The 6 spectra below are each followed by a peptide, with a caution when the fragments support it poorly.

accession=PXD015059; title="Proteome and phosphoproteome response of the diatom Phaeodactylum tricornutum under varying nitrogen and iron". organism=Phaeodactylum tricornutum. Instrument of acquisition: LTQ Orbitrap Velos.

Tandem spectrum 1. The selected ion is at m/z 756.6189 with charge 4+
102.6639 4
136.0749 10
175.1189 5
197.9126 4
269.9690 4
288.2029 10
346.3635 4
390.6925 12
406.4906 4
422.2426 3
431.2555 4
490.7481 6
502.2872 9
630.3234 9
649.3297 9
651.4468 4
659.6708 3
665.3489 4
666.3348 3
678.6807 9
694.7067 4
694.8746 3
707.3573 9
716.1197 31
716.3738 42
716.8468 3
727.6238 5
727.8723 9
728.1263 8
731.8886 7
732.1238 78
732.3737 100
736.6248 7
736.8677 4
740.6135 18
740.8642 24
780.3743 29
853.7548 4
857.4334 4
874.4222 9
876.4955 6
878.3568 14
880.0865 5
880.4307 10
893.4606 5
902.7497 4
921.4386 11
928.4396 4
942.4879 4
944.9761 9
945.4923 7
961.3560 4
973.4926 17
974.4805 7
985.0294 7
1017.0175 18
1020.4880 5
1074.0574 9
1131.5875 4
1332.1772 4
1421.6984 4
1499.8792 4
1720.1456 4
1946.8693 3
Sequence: [iTRAQ8plex]-GS[Phospho]AYDLSGPSK[iTRAQ8plex]DHVDELM[Oxidation]EIR, 99%
Modifications: an iTRAQ 8-plex tag on the N-terminus, phosphorylation on S2, an iTRAQ 8-plex tag on K11 and oxidation on M18 | Error: -3.4 ppm | Order not fixed by the main ion series: G1-D5, P9-H13, D15-E19
Explained peaks:
imm(Y) 136.07
y1+ 175.12
y2+ 288.20
b2-H3PO4+ 431.26
b3-H3PO4+ 502.29
y13+++ 630.32
y14+++ 649.33
b4-H3PO4+ 665.35
precursor-H3PO4++++ 732.12
precursor-H3PO4++++ isotope 732.37
precursor-CH4SO++++ 740.61
precursor-CH4SO++++ isotope 740.86
b5-H3PO4+ 780.37
y7-CH4SO+ 857.43
b5+ 878.36
b6-H3PO4+ 893.46
y7+ 921.44
y13++ 944.98
y13++ isotope 945.49
y14++ 973.49
y15++ 1017.02
y8+ 1020.49

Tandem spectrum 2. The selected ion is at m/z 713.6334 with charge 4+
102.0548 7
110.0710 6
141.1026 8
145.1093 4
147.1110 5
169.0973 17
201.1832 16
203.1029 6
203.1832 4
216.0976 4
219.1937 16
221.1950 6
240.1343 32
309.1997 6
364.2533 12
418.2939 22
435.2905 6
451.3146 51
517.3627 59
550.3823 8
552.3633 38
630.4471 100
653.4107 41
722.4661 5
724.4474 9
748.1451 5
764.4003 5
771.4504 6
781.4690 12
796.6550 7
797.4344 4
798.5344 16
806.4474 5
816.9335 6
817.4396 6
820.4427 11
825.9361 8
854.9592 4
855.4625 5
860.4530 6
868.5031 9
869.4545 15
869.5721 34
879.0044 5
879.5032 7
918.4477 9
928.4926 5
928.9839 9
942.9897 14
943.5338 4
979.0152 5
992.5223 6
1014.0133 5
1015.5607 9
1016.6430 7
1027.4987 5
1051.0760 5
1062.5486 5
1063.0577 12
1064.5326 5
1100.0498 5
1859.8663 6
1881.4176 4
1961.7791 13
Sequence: none found

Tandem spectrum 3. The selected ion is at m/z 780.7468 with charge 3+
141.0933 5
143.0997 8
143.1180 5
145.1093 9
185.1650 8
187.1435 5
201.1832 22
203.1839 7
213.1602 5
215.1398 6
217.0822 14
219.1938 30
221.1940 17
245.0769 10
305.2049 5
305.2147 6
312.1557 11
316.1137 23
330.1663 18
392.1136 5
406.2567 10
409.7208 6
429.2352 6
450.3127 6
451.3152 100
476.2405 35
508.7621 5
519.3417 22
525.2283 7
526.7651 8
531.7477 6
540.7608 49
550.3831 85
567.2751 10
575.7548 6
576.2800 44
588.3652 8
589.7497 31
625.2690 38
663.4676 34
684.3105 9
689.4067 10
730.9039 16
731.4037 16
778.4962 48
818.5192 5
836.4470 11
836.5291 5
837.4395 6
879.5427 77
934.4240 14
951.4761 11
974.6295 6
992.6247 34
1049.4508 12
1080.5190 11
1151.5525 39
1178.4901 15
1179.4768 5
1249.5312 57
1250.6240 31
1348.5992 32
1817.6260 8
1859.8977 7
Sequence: [iTRAQ8plex]-TIS[Phospho]TM[Oxidation]DEAVITDLVK[iTRAQ8plex], 85% / [iTRAQ8plex]-TIST[Phospho]M[Oxidation]DEAVITDLVK[iTRAQ8plex], 10%
The fragments leave the site open.
Modifications: an iTRAQ 8-plex tag on the N-terminus, phosphorylation on S3, oxidation on M5 and an iTRAQ 8-plex tag on K15 | Error: +1.2 ppm | Order not fixed by the main ion series: S3-M5
Explained peaks for the first candidate:
VI-CO internal 185.17
IT-CO internal 187.14
VI internal 213.16
IT internal 215.14
TD internal 217.08
DE internal 245.08
cleaved tag 305.21
ITD-H2O internal 312.16
DEA internal 316.11
ITD internal 330.17
M[Oxidation]DE internal 392.11
b1+ 406.26
VITD internal 429.24
y1+ 451.32
b2+ 519.34
y2+ 550.38
b3-H3PO4+ 588.37
y3+ 663.47
b4-H3PO4+ 689.41
y4+ 778.50
b5-H3PO4+ 836.45
b5-H3PO4+ isotope 837.44
y5+ 879.54
b5+ 934.42
b6-H3PO4+ 951.48
y6+ 992.62
b6+ 1049.45
b7-H3PO4+ 1080.52
b8-H3PO4+ 1151.55
b7+ 1178.49
b7+ isotope 1179.48
b8+ 1249.53
b9-H3PO4+ 1250.62
b9+ 1348.60

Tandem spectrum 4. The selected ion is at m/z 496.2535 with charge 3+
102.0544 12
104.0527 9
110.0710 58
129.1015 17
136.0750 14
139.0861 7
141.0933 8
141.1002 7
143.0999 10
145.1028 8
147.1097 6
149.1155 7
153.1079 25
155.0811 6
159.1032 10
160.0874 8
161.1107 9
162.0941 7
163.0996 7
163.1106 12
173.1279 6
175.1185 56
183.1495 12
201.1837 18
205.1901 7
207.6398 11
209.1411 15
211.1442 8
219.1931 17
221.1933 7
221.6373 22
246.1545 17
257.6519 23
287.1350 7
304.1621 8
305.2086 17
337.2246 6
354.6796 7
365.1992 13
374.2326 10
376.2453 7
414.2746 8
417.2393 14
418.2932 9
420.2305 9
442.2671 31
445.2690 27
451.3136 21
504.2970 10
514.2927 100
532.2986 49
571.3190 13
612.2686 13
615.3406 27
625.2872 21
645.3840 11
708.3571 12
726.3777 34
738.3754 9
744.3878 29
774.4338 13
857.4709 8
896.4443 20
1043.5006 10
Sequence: [iTRAQ8plex]-S[Phospho]ASLETPLER, 95% / [iTRAQ8plex]-SAS[Phospho]LETPLER, 5%
The fragments leave the site open.
Modifications: an iTRAQ 8-plex tag on the N-terminus and phosphorylation on S1 | Error: +0.3 ppm | Order not fixed by the main ion series: S1-S3
Explained peaks for the first candidate:
imm(E) 102.05
y1+ 175.12
PL-CO internal 183.15
PL internal 211.14
y4++ 257.65
y2-NH3+ 287.14
y2+ 304.16
cleaved tag 305.21
y3+ 417.24
y7-H2O++ 420.23
b2-H3PO4+ 445.27
y4+ 514.29
b3-H3PO4+ 532.30
b3-H2O+ 612.27
y5+ 615.34
b4-H3PO4+ 645.38
y6-H2O+ 726.38
y6+ 744.39
b5-H3PO4+ 774.43
y7+ 857.47

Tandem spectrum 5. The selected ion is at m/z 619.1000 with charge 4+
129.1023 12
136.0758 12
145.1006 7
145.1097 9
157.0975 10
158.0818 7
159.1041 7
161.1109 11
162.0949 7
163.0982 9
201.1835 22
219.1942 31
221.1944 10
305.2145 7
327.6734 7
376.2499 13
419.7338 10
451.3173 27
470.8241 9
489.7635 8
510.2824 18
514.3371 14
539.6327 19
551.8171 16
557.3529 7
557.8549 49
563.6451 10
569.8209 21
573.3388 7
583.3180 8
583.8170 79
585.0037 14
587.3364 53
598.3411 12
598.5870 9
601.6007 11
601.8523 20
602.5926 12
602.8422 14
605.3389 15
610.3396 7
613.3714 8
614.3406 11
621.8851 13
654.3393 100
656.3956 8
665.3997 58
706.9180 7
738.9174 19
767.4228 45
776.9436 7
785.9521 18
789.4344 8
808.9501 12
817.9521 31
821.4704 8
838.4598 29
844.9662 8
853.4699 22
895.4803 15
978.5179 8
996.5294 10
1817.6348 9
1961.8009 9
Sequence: [iTRAQ8plex]-AYDIAGTM[Oxidation]SQSSGK[iTRAQ8plex]K[iTRAQ8plex] via the M+1 peak, 99%
Modifications: an iTRAQ 8-plex tag on the N-terminus, oxidation on M8, an iTRAQ 8-plex tag on K14 and an iTRAQ 8-plex tag on K15 | Order not fixed by the main ion series: Y2-D3, G13-K14
Explained peaks:
imm(Y) 136.08
cleaved tag 305.21
b1+ 376.25
y1+ 451.32
y3++ 470.82
y4++ 514.34
y5++ 557.85
precursor-CH4SO++++ 602.84
y6-NH3++ 613.37
precursor-H2O++++ 614.34
y6++ 621.89
b3+ 654.34
y7-H2O++ 656.40
y7++ 665.40
y8-CH4SO++ 706.92
y8++ 738.92
b4+ 767.42
y10-CH4SO++ 785.95
y9++ 789.43
y10-H2O++ 808.95
y10++ 817.95
y11-CH4SO++ 821.47
b5+ 838.46
y11++ 853.47
b6+ 895.48
b7-H2O+ 978.52
b7+ 996.53

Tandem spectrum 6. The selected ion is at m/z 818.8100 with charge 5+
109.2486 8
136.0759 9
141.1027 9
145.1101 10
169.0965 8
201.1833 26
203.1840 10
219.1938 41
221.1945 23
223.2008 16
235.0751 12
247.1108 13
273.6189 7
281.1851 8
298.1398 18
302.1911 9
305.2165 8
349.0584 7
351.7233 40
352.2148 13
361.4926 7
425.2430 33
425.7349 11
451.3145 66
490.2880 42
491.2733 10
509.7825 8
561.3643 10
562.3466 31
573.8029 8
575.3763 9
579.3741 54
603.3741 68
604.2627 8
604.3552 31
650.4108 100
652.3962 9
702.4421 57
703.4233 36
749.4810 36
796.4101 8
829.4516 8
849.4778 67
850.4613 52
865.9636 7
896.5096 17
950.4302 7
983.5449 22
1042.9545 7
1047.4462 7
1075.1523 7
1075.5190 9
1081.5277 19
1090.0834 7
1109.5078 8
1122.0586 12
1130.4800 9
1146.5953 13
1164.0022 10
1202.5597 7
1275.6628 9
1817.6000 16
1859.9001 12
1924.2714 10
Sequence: unknown